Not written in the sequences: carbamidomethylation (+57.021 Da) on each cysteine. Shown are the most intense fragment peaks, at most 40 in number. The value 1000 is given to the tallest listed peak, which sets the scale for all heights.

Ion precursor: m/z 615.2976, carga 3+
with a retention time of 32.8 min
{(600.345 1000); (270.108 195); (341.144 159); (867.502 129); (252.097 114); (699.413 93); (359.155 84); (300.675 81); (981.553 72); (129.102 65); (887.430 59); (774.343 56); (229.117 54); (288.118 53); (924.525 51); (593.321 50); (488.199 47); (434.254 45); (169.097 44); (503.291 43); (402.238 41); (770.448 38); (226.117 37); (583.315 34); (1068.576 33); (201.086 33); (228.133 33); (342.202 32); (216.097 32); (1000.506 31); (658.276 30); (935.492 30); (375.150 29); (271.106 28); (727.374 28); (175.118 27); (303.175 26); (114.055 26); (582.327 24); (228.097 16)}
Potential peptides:
- [Carbamyl]-ASSAQSGGSSGGPAVPTVQR (confident)
Modifications: carbamylation on the N-terminus
Monoisotopic mass: 1842.8820 Da
Error: -6.0 ppm
Intensity explained: 62%
Source protein: Staphylococcal nuclease domain-containing protein 1 (SND1, Q7KZF4)
Position in protein: 2-21
Taxon: Homo sapiens
Precursor neutral mass: 1842.871 Da
Peaks accounted for:
175.118,y1
303.175,y2
402.238,y3
503.291,y4
600.345,y5
300.675,y5^2
699.413,y6
770.448,y7
867.502,y8
434.254,y8^2
924.525,y9
981.553,y10
1068.576,y11
582.327,y5-H2O
583.315,y5-NH3
271.106,b3-H2O
169.097,int PA
216.097,int QS
226.117,int GPA
228.133,int VQ

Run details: Species: Homo sapiens. Proteolytic enzyme: trypsin. Ion dissociation was performed by HCD.